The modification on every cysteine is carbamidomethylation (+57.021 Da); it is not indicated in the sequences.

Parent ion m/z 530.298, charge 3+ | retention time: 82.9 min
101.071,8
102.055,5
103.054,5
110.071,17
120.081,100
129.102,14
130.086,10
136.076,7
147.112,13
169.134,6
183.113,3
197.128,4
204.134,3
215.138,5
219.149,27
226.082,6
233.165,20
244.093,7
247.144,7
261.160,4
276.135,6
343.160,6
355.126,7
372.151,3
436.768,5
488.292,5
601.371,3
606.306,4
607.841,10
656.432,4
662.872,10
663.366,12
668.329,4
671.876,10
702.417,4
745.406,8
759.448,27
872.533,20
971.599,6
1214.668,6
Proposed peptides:
1. VFQNEVLGTLQRGK, near certain
Calculated monoisotopic mass: 1587.8733 Da; Explained intensity: 81%; Protein: Translation initiation factor eIF2B subunit epsilon (EIF2B5, Q13144); Protein positions: 552-565; Order not fixed by the main ion series: N4-E5, Q11-R12
Fragment annotation:
mz,ion
101.071,imm. Q
102.055,imm. E
120.081,imm. F
129.102,y1-H2O
130.086,y1-NH3
147.112,y1
197.128,TL-H2O internal
204.134,y2
215.138,TL internal
219.149,a2
226.082,NE-H2O internal
244.093,NE internal
247.144,b2
276.135,FQ internal
343.160,NEV internal
372.151,QNE internal
436.768,y8^2
488.292,y4
601.371,y5
607.841,y11^2
662.872,y12-H2O^2
663.366,y12-NH3^2
671.876,y12^2
702.417,y6
745.406,y13^2
759.448,y7
872.533,y8
971.599,y9
1214.668,y11

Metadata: The material is from Homo sapiens. Recorded for this sample: method: Q Exactive, LC-MS/MS. Digestion enzyme: trypsin. Fragmentation was carried out by HCD.